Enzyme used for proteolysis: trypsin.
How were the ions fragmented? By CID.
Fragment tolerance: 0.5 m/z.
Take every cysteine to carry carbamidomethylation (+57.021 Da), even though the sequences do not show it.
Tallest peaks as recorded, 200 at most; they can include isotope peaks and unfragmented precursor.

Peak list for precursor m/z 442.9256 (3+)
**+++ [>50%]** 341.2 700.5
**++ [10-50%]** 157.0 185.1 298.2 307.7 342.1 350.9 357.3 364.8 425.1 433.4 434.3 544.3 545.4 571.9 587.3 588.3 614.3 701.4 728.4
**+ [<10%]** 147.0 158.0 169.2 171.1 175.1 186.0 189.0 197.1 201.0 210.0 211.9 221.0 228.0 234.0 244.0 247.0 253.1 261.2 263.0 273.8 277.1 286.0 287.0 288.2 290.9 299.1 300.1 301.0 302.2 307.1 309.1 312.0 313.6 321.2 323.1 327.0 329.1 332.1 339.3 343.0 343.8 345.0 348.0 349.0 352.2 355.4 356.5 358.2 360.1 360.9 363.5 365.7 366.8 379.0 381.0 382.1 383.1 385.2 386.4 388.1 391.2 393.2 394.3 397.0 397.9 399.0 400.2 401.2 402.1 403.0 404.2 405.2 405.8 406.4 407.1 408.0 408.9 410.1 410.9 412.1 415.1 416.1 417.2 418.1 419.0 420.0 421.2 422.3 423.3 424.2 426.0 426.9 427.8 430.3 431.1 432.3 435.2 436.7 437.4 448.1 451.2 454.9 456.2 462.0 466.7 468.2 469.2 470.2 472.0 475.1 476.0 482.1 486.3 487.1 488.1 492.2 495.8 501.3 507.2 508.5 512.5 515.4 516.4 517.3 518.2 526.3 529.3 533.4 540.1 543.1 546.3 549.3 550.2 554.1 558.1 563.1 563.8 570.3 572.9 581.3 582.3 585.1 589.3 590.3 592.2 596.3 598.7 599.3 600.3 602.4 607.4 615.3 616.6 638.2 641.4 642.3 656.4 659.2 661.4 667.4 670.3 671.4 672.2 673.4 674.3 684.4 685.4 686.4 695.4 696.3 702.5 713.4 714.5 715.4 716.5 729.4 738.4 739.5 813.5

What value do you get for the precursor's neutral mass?
The neutral mass is 1325.755 Da, from (m/z − 1.00728) × 3.

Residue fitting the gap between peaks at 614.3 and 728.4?
The spacing of 114.1 matches asparagine (N), whose residue mass is 114.0.

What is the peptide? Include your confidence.
* AILSTINPELQK, probability 99%

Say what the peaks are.
y(5) (614.3); y(5)++ (307.7); y(6) (728.4); y(6)++ (364.8); y(7)++ (421.2); y(10)++ (571.9); b(2) (185.1); b(3) (298.2); b(5) (486.3); b(6) (599.3); b(6)++ (300.1); b(7) (713.4); b(7)++ (357.3); b(5)-H2O (468.2); a(2) (157.0); b(5)-H2O isotope (469.2); b(5) isotope (487.1); b(6) isotope (600.3); y(5) isotope (615.3); y(6) isotope (729.4)

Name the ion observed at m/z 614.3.
Identity of m/z 614.3: y(5) - the last 5 residues (PELQK), charge 1+.

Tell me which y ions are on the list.
y5, y6, y7 and y10.

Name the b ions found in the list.
b2, b3, b5, b6 and b7.

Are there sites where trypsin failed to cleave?
None were missed.